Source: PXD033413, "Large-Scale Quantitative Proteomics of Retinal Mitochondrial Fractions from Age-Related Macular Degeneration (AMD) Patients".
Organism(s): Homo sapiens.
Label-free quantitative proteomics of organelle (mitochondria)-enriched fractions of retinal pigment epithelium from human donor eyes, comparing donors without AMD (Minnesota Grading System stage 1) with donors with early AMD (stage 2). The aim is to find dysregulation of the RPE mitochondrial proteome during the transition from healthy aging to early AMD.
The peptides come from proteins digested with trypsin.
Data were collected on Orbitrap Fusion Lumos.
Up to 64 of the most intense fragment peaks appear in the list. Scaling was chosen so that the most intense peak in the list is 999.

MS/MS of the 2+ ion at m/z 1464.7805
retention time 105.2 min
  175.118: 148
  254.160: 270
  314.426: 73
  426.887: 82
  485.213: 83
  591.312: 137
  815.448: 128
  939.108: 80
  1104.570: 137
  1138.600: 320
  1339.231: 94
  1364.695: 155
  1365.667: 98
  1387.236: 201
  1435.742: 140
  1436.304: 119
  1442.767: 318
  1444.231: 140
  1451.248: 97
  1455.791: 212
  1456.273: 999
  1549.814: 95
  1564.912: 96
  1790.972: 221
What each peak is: 175.118: y1, 1790.972: y16, 254.160: b2, 815.448: b8, 1138.600: b11, 1364.695: b13, 1435.742: b14, 1455.791: precursor-H2O²⁺, 1456.273: precursor-NH3²⁺
Hits:
1) RPPPAPAQPPEPEALPTIYVVTPTYAR, probability 0.60